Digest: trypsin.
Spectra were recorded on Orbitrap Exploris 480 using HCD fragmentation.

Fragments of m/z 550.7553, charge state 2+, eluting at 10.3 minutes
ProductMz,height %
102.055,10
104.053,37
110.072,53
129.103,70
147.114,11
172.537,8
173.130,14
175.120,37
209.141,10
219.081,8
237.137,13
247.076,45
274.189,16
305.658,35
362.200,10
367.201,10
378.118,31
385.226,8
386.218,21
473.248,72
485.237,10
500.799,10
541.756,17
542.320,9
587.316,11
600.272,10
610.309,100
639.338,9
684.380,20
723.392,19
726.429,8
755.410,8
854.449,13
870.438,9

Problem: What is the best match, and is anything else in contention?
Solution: MDMIHSPNR (prob. 99%)

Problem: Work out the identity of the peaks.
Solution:
Imm-M 104.05
Imm-H 110.07
y1 175.12
a2 219.08
b2 247.08
y5(2+) 305.66
y6(2+) 362.20
b3 378.12
y3 386.22
y4 473.25
y8(2+) 485.24
precursor-H2O(2+) 541.76
y5 610.31
y6 723.39

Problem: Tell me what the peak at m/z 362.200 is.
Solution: At m/z 362.200 the ion is y6(2+), which denotes the last 6 residues (IHSPNR), charge 2+.